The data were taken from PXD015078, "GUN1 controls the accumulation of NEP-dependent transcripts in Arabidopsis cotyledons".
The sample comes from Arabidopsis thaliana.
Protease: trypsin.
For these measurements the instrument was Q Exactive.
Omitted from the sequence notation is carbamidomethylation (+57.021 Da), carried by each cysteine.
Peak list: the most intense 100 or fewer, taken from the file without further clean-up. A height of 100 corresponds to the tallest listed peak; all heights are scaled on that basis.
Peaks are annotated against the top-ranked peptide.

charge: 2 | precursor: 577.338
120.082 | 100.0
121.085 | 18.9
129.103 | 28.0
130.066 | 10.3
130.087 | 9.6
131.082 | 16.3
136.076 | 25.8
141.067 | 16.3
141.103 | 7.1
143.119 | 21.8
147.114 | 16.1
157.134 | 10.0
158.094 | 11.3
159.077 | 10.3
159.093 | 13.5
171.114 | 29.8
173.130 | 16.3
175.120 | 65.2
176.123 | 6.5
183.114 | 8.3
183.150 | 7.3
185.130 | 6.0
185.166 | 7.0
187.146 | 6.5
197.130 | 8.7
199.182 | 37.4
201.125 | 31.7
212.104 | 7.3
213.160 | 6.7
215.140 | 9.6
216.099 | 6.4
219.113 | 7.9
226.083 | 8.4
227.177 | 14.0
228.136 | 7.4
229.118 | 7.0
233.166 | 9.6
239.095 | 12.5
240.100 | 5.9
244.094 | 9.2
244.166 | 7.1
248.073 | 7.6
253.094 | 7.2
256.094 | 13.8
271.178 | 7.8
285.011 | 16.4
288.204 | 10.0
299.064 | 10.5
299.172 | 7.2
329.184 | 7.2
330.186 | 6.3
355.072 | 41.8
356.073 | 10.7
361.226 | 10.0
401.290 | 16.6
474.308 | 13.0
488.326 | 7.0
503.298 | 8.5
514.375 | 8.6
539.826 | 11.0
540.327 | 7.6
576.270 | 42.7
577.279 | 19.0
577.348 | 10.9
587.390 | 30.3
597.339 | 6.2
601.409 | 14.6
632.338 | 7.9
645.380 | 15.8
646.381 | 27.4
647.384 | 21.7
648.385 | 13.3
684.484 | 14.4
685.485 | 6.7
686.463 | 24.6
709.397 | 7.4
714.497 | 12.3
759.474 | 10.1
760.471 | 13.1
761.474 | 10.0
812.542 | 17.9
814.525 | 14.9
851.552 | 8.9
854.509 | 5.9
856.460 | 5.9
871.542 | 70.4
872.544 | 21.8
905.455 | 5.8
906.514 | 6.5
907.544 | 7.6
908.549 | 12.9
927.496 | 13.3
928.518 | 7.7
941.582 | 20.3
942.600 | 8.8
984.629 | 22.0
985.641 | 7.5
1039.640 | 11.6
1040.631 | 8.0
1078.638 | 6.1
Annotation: 120.082: imm F | 121.085: imm F iso1 | 129.103: y1-H2O | 130.087: y1-NH3 | 136.076: imm Y | 147.114: y1 | 199.182: a2 | 227.177: b2 | 709.397: y7 | 856.460: y8 | 927.496: y9
Sequence: LIAFAAYLGSK - 0.99
PTMs: none | Share of listed intensity explained: 19% | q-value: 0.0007 | Observed mass: 1152.661 Da | Residues the ladder does not order: A5-S10